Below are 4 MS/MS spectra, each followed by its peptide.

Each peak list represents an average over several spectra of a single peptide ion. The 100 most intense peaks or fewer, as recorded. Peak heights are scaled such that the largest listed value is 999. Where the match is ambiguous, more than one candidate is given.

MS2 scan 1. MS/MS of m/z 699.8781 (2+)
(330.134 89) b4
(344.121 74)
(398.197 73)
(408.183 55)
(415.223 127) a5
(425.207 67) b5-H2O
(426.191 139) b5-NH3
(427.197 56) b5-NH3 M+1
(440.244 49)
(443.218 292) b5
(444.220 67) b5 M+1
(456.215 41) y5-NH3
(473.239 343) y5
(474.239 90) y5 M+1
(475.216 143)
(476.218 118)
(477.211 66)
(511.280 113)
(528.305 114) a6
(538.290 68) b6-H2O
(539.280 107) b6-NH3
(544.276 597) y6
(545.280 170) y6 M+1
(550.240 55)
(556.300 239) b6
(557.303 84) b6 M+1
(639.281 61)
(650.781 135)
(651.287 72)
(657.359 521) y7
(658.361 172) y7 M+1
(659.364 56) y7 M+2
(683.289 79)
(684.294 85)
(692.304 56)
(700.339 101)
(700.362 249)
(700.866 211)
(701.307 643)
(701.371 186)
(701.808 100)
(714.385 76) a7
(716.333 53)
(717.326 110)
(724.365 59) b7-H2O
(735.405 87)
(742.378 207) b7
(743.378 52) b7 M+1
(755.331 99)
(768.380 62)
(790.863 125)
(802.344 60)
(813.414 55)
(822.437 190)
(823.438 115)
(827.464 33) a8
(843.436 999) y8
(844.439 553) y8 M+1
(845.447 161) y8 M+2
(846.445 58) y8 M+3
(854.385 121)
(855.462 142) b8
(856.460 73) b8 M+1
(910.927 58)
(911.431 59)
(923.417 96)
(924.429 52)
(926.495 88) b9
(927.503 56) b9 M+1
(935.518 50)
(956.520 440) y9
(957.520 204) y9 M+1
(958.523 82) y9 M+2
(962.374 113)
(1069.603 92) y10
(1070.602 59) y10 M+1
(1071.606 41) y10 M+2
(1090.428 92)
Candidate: GGSQLIWIAPSGGR
Probability correct: 90%

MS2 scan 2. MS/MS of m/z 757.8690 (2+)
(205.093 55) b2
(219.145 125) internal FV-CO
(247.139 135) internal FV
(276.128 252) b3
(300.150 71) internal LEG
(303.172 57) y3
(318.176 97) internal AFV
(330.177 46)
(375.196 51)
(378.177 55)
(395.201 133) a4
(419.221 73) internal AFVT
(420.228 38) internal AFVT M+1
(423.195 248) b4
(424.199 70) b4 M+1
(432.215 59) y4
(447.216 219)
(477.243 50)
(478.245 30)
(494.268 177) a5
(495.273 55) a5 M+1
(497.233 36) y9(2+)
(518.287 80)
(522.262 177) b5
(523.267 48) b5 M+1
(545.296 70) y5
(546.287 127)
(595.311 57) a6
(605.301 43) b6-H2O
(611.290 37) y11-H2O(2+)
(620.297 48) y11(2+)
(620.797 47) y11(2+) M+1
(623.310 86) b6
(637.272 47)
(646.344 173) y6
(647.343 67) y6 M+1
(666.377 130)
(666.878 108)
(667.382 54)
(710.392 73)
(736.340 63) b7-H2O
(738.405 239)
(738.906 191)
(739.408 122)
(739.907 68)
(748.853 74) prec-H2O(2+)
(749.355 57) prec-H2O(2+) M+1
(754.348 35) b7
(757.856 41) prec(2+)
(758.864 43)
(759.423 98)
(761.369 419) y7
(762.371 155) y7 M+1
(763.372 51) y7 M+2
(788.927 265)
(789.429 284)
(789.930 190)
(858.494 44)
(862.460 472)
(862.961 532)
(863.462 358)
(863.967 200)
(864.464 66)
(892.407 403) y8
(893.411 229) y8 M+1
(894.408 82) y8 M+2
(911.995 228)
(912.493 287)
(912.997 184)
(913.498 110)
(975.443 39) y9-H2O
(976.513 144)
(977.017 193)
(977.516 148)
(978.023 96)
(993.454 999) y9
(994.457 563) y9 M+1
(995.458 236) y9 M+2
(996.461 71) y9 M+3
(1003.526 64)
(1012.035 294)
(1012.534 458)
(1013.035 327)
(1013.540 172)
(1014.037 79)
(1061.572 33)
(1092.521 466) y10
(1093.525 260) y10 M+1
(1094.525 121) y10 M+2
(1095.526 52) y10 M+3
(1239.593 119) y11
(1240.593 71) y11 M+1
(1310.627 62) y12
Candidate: GFAFVTMDTLEGAR
Probability correct: 99%

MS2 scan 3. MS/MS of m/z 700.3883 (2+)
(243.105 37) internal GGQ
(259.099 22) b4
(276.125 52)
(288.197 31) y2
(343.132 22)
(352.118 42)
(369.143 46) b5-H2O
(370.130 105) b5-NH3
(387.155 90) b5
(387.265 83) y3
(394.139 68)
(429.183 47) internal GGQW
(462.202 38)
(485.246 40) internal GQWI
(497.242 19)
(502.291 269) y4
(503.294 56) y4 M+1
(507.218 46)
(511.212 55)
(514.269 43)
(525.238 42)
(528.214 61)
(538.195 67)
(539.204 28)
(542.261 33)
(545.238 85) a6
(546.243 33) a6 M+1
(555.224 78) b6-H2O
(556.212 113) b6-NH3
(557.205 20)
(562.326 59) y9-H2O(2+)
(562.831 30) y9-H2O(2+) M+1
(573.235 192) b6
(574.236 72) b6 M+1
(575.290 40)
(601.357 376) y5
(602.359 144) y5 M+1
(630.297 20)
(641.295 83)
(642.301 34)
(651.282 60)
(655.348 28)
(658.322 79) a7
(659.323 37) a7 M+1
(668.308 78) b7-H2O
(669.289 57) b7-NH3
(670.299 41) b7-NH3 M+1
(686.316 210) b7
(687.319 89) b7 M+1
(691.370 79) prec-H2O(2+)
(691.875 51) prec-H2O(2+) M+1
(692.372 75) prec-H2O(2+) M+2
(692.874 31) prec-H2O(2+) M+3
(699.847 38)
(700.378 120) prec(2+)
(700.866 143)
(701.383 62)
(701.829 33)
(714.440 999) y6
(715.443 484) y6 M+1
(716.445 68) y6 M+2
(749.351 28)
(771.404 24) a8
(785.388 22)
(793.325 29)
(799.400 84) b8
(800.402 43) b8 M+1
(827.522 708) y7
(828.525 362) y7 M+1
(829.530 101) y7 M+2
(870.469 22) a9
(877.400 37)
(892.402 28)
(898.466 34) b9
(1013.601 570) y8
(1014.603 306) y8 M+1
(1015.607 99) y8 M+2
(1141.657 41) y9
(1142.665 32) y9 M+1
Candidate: GSGGQWILVDVLR
Probability correct: 99%

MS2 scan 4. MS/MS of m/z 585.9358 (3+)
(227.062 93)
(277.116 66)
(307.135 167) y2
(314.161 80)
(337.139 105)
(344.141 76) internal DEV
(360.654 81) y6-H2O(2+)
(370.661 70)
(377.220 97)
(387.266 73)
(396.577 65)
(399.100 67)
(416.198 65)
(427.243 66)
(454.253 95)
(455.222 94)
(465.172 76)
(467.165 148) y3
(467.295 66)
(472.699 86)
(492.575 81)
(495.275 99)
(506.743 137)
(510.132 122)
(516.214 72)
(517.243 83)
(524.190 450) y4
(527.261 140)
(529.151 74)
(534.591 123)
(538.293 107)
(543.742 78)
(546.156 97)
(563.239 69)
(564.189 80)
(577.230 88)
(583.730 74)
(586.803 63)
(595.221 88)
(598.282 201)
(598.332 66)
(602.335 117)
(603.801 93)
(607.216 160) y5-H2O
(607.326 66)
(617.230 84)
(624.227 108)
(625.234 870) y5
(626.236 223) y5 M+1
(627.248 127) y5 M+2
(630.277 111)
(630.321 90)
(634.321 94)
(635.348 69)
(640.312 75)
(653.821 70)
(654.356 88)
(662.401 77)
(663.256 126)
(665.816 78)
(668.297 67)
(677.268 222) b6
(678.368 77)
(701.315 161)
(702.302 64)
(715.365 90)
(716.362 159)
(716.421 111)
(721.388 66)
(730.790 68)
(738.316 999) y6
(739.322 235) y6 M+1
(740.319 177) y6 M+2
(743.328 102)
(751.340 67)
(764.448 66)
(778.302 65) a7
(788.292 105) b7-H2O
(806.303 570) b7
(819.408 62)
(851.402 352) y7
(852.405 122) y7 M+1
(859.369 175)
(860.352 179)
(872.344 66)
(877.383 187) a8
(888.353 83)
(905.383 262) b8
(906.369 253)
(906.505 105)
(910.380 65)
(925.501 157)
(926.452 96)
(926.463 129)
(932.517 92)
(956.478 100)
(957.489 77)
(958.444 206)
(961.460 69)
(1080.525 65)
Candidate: FLEDGDEVILTGC(cam)C(cam)K
Probability correct: 99%

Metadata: The origin of the sample is Zea mays. Which fragmentation method? CID.